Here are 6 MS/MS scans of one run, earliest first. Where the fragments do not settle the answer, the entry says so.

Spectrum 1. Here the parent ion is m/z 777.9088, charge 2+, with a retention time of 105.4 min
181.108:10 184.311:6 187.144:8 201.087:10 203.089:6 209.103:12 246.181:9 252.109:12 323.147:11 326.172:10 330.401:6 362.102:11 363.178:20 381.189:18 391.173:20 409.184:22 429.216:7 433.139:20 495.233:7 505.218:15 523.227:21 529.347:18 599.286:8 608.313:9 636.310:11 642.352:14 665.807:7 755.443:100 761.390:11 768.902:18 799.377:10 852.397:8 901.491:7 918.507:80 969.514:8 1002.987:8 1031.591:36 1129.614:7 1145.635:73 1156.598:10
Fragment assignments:
* 529.35 = y5
* 755.44 = y7 +PE
* 918.51 = y8 +Y
* 1031.59 = y9 +L
* 1145.64 = y10 +N
* 201.09 = b2 +EA
* 409.18 = b4 +AH
* 523.23 = b5 +N
* 636.31 = b6 +L
* 799.38 = b7 +Y
* 391.17 = b4-H2O
* 505.22 = b5-H2O
* 381.19 = a4
* 495.23 = a5
* 608.31 = a6
* 768.90 = p-NH3²⁺
* 181.11 = int(AH-CO)
* 209.10 = int(AH)
* 252.11 = int(HN)
* 323.15 = int(AHN)
* 326.17 = int(PEV)
Assignment: EAAHNLYPEVAALR selected as M+1 90%
Measured neutral mass: 1553.803 Da (M+1 peak)

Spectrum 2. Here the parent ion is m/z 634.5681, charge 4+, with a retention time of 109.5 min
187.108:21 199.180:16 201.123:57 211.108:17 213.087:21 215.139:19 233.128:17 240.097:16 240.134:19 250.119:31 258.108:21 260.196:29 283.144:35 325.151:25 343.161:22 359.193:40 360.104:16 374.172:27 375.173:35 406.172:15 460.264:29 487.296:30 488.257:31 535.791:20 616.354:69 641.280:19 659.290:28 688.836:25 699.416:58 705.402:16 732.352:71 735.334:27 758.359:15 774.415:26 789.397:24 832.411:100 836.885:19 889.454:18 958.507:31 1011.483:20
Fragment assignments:
* 688.84 = y11²⁺
* 732.35 = y12²⁺ +S
* 832.41 = y14²⁺ +SI
* 187.11 = b2 +VS
* 659.29 = b6
* 758.36 = b7 +V
* 641.28 = b6-H2O
* 359.19 = int(SISA)
* 360.10 = int(EDD)
Assignment: VSIEDDVISISAERTQEEEEKK selected as M+1 90%
Measured neutral mass: 2534.243 Da (M+1 peak)

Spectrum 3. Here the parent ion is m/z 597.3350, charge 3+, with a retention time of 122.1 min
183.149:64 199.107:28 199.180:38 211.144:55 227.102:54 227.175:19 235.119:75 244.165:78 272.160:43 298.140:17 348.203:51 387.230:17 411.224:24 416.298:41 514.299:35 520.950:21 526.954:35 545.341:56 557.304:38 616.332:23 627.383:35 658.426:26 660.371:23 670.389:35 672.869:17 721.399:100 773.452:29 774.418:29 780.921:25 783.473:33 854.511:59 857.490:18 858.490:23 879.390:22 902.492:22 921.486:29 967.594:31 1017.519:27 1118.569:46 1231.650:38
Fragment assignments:
* 416.30 = y3 +KIR
* 545.34 = y4 +E
* 658.43 = y5 +L
* 773.45 = y6 +D
* 387.23 = y6²⁺
* 902.49 = y7 +E
* 1017.52 = y8 +D
* 1118.57 = y9 +T
* 1231.65 = y10 +L
* 616.33 = y10²⁺
* 672.87 = y11²⁺ +I
* 721.40 = y12²⁺ +P
* 526.95 = y13³⁺ +H
* 211.14 = b2 +IP
* 348.20 = b3 +H
* 780.92 = y13-H2O²⁺
* 183.15 = a2
* 199.18 = int(IL-CO)
* 227.18 = int(IL)
* 235.12 = int(PH)
Assignment: IPHPILTDEDLEKIR selected as M+1 99%
Measured neutral mass: 1788.983 Da (M+1 peak)

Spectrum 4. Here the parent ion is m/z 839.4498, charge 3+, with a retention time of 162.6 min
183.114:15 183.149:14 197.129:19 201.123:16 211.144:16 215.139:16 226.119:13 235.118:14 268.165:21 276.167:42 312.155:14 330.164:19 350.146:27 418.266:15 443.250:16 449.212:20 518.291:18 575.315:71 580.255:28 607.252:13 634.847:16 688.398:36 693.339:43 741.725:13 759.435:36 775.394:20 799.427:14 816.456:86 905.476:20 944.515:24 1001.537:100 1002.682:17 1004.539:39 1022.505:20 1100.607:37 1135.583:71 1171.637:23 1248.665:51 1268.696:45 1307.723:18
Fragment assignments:
* 276.17 = y2 +TR
* 518.29 = y4 +IE
* 575.32 = y5 +G
* 688.40 = y6 +L
* 759.44 = y7 +A
* 816.46 = y8 +G
* 944.52 = y9 +Q
* 1001.54 = y10 +G
* 1100.61 = y11 +V
* 1171.64 = y12 +A
* 1268.70 = y13 +P
* 634.85 = y13²⁺
* 201.12 = b2 +IS
* 330.16 = b3 +E
* 443.25 = b4 +I
* 905.48 = b8
* 1004.54 = b9 +V
* 1135.58 = b10 +M
* 1248.67 = b11 +L
* 799.43 = y8-NH3
* 183.11 = b2-H2O
* 312.16 = b3-H2O
* 183.15 = int(LP-CO)
* 211.14 = int(LP)
* 235.12 = int(PH)
* 268.17 = int(PAV)
* 350.15 = int(PHD)
* 449.21 = int(PHDV)
* 580.26 = int(PHDVM)
* 693.34 = int(PHDVML)
Assignment: ISEILPHDVMLPAVGQGALGIETR 90%
Measured neutral mass: 2515.328 Da

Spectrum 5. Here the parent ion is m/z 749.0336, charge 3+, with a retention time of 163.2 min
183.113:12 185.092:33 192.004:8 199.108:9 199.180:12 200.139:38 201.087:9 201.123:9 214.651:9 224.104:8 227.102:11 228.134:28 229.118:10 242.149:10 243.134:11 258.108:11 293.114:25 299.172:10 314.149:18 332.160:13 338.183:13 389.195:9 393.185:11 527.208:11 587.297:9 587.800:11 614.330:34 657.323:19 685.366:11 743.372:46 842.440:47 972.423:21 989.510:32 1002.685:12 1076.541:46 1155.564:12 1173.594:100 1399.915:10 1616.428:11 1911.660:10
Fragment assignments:
* 338.18 = y2 +YR
* 614.33 = y4 +YI
* 743.37 = y5 +E
* 842.44 = y6 +V
* 989.51 = y7 +F
* 1076.54 = y8 +S
* 1173.59 = y9 +P
* 587.30 = y9²⁺
* 228.13 = b2 +NI
* 299.17 = b3 +A
* 657.32 = b6 +EQT
* 972.42 = b9 +EAD
* 200.14 = a2
* 185.09 = int(PS)
* 201.09 = int(AE)
* 201.12 = int(VE-CO)
* 229.12 = int(VE)
* 258.11 = int(EQ)
* 293.11 = int(EY)
* 314.15 = int(PSF-H2O)
* 332.16 = int(PSF)
* 587.80 = y9²⁺ iso1
Assignment: NIAEQTEADVPSFVEYIYR selected as M+1 99%
Measured neutral mass: 2244.079 Da (M+1 peak)

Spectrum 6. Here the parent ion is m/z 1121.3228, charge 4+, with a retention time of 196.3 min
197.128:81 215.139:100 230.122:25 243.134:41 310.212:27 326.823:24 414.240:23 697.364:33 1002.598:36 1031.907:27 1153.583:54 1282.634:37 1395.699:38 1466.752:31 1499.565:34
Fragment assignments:
* 697.36 = y6
* 1153.58 = y10
* 1282.63 = y11 +E
* 1395.70 = y12 +I
* 1466.75 = y13 +A
* 243.13 = b2 +EI
* 414.24 = y4-NH3
* 215.14 = a2
* 197.13 = int(PV)
* 310.21 = int(PVL)
Assignment: EIYPVLTPLAFDTGHPFPFMSNLSLNLAIELDEVEHGNLK selected as M+1 45% / EIYPVLTPLAFDTGHPFPFMSN[Deamidated]LSLNLAIELDEVEHGNLK 5% / EIYPVLTPLAFDTGHPFPFMSNLSLN[Deamidated]LAIELDEVEHGNLK 5% / anything else 45%
The extra dalton could be deamidation or an isotope peak.
Measured neutral mass: 4481.262 Da (M+1 peak)

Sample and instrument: The origin of the sample is Chlorobaculum tepidum TLS. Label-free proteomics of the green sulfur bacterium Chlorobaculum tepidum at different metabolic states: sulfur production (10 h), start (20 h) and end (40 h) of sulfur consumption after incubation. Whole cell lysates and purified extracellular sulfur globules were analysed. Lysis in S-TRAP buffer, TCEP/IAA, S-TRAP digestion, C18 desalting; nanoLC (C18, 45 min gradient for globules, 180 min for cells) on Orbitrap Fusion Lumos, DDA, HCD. Sample details: material: whole cell lysate; time: 40 hours post incubation. The protease used was trypsin. These are HCD spectra.